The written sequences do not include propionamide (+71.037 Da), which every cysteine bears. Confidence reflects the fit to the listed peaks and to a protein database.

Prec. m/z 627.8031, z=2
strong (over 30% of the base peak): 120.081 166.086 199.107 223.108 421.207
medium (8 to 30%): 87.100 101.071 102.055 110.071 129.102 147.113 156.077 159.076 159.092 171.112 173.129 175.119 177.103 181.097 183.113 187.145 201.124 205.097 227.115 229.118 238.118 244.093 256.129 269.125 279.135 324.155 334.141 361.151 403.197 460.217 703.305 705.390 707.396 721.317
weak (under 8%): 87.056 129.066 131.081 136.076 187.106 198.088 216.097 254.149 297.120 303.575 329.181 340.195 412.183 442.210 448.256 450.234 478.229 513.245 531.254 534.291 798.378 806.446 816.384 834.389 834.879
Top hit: FGSSVAGDIPTGF
Probability correct: 0.99
Modified residues: none | Molecular formula: C57H83N13O19 | Error: -0.9 ppm | From protein: Solute carrier family 26 member 1 (SLC26A1, A0A3Q1M3P2) | Position in protein: 459-471 | Protein's organism: Bos taurus | Specificity: one end was not made by the enzyme | Order not fixed by the main ion series: F1-G2, S3-V5, A6-D8
Peak assignments:
166.086	y1
223.108	y2
324.155	y3
421.207	y4
534.291	y5
205.097	b2
478.229	b5
721.317	b8
403.197	y4-H2O
361.151	b4-H2O
460.217	b5-H2O
531.254	b6-H2O
703.305	b8-H2O
816.384	b9-H2O
177.103	a2
450.234	a5
101.071	internal AG-CO
129.066	internal AG
131.081	internal TG-CO
159.076	internal TG
171.112	internal VA
181.097	internal PT-H2O
187.106	internal SV
199.107	internal PT
201.124	internal DI-CO
229.118	internal DI
238.118	internal PTG-H2O
244.093	internal AGD
256.129	internal PTG
120.081	imm. F

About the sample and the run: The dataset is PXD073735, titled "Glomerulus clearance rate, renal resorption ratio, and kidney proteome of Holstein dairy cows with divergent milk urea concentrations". Source organism: Bos taurus. The sample: strain: German Holstein; material: kidney cortex and medulla; medium: total mixed ration, 15% crude protein. The digest was prepared with trypsin. Note that the instrument was Q Exactive HF.